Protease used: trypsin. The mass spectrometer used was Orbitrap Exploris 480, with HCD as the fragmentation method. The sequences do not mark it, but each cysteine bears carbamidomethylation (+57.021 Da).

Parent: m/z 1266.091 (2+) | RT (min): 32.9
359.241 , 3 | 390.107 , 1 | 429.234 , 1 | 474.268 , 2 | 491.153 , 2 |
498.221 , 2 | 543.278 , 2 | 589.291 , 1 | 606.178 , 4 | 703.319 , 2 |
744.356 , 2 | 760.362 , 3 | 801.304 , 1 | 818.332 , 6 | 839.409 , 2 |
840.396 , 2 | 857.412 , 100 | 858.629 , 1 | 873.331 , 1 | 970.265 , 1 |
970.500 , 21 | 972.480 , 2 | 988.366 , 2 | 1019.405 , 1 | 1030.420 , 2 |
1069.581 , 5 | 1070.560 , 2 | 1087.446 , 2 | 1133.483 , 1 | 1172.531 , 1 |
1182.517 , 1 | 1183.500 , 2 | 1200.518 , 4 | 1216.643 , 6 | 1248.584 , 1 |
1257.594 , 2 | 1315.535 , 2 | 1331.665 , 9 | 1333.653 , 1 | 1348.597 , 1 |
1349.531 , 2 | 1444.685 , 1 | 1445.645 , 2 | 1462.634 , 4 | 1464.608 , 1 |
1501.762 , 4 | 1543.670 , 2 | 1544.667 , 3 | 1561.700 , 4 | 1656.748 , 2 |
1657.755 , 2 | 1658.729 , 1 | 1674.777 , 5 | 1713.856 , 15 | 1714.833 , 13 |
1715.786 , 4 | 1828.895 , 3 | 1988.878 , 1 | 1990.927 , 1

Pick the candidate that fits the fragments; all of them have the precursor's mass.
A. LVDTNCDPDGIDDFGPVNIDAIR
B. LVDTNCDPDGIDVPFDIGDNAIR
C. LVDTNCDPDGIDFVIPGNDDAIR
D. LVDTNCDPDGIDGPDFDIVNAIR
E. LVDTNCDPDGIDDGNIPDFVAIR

C - LVDTNCDPDGIDFVIPGNDDAIR.

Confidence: secure, 99%
Matched peaks: 359.241: y(3); 390.107: int. NCD; 429.234: b(4); 474.268: y(4); 498.221: int. PDGID; 543.278: b(5); 589.291: y(5); 703.319: b(6); 760.362: y(7); 801.304: b(7)-NH3; 818.332: b(7); 839.409: y(8)-H2O; 840.396: y(8)-NH3; 857.412: y(8); 970.500: y(9); 1030.420: b(9); 1069.581: y(10); 1087.446: b(10); 1172.531: a(11); 1182.517: b(11)-H2O; 1183.500: b(11)-NH3; 1200.518: b(11); 1216.643: y(11); 1257.594: prec-NH3++; 1315.535: b(12); 1331.665: y(12); 1462.634: b(13); 1501.762: y(14); 1543.670: b(14)-H2O; 1544.667: b(14)-NH3; 1561.700: b(14); 1656.748: b(15)-H2O; 1657.755: b(15)-NH3; 1674.777: b(15); 1713.856: y(16); 1828.895: y(17); 1988.878: y(18)